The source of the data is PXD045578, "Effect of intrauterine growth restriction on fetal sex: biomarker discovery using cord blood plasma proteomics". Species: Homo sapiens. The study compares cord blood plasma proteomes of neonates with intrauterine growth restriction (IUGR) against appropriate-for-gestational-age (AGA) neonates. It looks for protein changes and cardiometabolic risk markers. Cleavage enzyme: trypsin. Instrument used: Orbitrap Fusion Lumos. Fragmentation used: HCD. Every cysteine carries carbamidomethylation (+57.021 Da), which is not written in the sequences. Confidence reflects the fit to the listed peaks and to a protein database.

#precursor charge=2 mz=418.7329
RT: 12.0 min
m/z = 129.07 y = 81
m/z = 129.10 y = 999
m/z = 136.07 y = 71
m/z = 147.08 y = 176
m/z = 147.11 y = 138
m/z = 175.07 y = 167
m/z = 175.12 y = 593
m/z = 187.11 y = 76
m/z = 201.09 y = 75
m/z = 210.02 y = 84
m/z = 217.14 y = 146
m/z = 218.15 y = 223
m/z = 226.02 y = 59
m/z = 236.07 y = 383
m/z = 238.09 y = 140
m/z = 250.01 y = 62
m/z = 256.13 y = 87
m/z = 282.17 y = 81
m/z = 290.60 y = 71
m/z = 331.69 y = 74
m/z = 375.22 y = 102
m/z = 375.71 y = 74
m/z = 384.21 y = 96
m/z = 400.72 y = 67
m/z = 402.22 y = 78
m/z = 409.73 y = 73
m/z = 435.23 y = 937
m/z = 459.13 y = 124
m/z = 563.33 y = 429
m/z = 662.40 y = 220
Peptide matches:
1) SSVKPYR [98%]
Formula: C37H61N11O11 | Precursor mass error: -4.7 ppm | Explained intensity: 50% | Cleavages seen: 5 of 6 | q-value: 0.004 | Protein match: Fibrinogen beta chain (FGB, P02675) | Position in protein: 261-267 | Organism: Homo sapiens | Measured neutral mass: 835.451 Da | Termini: one end was not made by the enzyme | Residues the ladder does not order: P5-Y6
Ion assignments: 136.07 = immonium Y | 147.08 = a(2) | 175.07 = b(2) | 175.12 = y(1) | 187.11 = internal SV | 256.13 = b(3)-H2O | 282.17 = y(4) 2+ | 375.22 = y(6) 2+ | 409.73 = prec-H2O 2+ | 435.23 = y(3) | 563.33 = y(4) | 662.40 = y(5)